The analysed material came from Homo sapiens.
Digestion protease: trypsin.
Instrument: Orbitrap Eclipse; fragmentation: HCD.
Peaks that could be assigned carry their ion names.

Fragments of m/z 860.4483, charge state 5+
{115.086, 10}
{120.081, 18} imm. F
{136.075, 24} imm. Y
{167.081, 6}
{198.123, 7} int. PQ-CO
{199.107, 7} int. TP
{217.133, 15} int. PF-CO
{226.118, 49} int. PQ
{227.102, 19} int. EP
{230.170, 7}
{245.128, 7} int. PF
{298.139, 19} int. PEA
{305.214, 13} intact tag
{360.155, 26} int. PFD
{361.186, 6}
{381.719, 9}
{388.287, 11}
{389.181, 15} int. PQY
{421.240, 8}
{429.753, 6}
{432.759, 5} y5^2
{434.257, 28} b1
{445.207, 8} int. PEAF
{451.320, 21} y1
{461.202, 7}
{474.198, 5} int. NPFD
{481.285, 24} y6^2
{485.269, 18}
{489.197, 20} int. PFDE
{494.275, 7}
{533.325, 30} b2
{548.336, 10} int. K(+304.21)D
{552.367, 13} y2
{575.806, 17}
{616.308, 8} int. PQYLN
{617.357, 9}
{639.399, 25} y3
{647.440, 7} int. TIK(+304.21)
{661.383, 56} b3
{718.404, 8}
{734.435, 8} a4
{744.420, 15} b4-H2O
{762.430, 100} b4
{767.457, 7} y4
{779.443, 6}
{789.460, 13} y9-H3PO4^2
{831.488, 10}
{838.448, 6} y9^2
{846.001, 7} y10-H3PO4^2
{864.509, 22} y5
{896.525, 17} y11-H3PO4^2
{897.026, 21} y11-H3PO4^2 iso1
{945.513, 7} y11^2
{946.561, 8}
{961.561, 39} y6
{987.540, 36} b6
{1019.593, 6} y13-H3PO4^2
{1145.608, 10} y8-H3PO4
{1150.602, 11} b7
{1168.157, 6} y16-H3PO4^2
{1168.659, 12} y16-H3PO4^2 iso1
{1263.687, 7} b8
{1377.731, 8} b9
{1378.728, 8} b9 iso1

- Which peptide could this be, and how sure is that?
  (+304.21)-EVQTPQYLNPFDEPEAFVTIK(+304.21)DS(+79.97)PPQSTK(+304.21)
Assignment confidence: 0.99

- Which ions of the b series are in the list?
  b1, b2, b3, b4, b6, b7, b8 and b9.

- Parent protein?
  EH domain-binding protein 1 (EHBP1, Q8NDI1), residues 313 to 341.